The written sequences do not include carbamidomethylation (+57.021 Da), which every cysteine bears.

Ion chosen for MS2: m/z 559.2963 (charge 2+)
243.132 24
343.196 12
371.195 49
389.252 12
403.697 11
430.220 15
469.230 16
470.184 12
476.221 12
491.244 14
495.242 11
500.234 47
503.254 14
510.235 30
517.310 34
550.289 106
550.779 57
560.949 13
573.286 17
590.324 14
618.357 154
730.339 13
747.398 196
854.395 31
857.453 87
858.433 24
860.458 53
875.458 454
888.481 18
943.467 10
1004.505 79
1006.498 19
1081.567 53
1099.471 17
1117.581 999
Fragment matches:
243.132 → b(2)
343.196 → a(3)
371.195 → b(3)
389.252 → y(2)
500.234 → b(4)
517.310 → y(3)
550.289 → p-H2O++
550.779 → p-NH3++
573.286 → int ETQK(hib)
618.357 → y(4)
747.398 → y(5)
857.453 → y(6)-H2O
858.433 → y(6)-NH3
875.458 → y(6)
943.467 → b(7)
1004.505 → y(7)
1117.581 → p
Sequences that fit:
* IEQETQK(hib)R - 0.90
Chemical formula: C46H80N14O18
Monoisotopic mass: 1116.5775 Da
Bond coverage: 7 of 7
Protein's organism: Mus musculus
Order not fixed by the main ion series: none

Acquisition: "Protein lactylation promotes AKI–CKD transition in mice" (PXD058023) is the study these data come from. The biological material was derived from Mus musculus. Conditions of this sample: material: kidney. The proteins were cleaved with trypsin. Recorded on timsTOF Pro. Processing: isotope clusters collapsed and converted to charge 1; other peaks left as measured.